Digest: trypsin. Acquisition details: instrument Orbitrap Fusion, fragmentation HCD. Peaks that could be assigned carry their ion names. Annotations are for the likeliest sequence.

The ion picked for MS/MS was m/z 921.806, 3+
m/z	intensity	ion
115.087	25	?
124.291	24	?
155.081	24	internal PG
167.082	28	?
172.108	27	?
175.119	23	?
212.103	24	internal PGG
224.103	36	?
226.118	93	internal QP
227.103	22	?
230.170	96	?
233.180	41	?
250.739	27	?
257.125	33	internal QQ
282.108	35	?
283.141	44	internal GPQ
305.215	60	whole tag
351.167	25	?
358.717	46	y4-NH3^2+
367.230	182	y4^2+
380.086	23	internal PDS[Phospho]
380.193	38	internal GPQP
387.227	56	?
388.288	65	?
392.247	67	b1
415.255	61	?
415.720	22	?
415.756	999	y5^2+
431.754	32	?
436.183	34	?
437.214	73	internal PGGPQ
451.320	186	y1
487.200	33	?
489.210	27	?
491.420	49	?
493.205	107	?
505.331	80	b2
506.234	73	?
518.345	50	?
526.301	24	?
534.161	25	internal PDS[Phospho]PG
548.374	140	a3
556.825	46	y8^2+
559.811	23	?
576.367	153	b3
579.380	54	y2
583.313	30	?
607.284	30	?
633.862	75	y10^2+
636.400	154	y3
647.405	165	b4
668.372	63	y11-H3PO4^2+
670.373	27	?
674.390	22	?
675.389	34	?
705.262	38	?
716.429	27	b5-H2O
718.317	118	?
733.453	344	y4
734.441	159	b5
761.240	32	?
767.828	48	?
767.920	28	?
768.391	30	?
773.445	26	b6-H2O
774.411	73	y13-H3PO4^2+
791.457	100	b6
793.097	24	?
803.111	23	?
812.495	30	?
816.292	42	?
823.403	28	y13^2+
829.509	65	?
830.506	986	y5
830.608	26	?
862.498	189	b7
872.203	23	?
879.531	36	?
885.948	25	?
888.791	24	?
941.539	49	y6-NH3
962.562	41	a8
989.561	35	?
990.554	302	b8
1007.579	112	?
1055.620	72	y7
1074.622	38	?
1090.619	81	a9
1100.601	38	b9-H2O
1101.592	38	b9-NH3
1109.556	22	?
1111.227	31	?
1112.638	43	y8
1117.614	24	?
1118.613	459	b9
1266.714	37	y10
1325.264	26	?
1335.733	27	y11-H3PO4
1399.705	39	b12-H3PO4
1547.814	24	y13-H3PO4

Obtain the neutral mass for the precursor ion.
Using (m/z − 1.00728) × 3, the mass is 2762.396 Da.

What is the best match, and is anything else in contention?
[TMTpro]-SLAASGAQQPDS[Phospho]PGGPQPPGQK[TMTpro] (99%)

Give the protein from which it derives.
Intracellular hyaluronan-binding protein 4 (Habp4, Q9JKS5), residues 97 to 118.

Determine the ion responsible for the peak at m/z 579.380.
Ion: y2. m/z: 579.380. Corresponds to the last 2 residues (QK), charge 1+.

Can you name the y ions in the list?
y1, y2, y3, y4, y5, y7, y8, y10 and y13.